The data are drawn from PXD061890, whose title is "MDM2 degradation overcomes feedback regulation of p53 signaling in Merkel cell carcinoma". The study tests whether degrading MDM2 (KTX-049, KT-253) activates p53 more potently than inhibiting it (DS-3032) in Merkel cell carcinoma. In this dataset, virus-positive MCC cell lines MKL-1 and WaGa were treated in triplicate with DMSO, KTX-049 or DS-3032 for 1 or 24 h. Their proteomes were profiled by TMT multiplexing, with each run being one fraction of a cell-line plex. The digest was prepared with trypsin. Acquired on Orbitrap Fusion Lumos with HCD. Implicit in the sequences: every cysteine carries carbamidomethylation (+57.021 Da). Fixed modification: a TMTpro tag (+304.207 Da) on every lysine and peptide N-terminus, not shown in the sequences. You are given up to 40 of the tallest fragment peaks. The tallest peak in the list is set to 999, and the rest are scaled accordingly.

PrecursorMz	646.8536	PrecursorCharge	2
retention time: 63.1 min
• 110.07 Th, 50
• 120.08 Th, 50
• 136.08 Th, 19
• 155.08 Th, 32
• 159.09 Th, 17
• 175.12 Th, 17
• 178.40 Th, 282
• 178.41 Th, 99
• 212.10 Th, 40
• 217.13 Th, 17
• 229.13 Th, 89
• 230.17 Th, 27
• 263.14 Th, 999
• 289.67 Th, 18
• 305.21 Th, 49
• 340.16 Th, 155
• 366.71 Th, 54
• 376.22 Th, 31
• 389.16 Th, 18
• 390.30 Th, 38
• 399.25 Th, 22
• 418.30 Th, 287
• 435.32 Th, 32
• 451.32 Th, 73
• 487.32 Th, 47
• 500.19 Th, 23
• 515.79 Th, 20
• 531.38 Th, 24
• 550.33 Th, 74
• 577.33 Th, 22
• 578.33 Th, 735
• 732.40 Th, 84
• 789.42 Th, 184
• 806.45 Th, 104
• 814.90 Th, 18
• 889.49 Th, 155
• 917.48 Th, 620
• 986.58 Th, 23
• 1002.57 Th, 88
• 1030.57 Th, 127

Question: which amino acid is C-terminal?
F (phenylalanine).

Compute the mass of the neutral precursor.
The m/z less the proton mass (1.00728), all multiplied by 2, is 1291.693 Da.

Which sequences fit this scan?
LCPGGQLPF
Certainty: 99%

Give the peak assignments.
263.14 → y2
376.22 → y3
418.30 → b1
578.33 → b2
732.40 → b4
789.42 → b5
917.48 → b6
1030.57 → b7
390.30 → a1
550.33 → a2
889.49 → a6
1002.57 → a7
155.08 → int PG
212.10 → int PGG
340.16 → int PGGQ
120.08 → Imm-F
305.21 → tag ion